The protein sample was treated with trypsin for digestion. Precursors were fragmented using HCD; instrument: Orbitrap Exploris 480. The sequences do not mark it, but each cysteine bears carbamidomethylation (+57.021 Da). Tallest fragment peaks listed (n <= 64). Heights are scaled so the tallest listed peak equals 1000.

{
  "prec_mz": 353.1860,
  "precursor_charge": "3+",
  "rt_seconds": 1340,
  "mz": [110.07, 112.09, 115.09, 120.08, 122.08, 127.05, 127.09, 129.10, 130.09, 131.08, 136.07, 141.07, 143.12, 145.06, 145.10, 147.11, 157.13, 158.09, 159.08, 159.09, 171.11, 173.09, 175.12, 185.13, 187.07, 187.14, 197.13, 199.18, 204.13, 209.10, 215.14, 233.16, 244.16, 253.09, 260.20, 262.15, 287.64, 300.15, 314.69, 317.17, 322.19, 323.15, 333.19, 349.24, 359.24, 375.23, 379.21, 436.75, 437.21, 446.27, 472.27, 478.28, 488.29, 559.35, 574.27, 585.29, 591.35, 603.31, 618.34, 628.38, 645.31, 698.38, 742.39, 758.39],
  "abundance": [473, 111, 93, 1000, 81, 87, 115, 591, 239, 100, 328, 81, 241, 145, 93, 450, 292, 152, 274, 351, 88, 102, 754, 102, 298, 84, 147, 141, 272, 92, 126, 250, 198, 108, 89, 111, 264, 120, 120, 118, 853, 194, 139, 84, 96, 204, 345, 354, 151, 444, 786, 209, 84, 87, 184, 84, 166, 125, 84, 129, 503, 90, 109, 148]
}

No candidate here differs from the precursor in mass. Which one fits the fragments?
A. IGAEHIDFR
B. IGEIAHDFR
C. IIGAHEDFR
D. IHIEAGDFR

Candidate B.

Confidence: almost certain, 99%
Matched peaks:
mz,ion
120.08,imm(F)
322.19,y2
175.12,y1
645.31,y5
110.07,imm(H)
287.64,y4^2
143.12,a2
574.27,y4
158.09,y1-NH3
437.21,y3
758.39,y6
300.15,b3
112.09,imm(R-NH3)
171.11,b2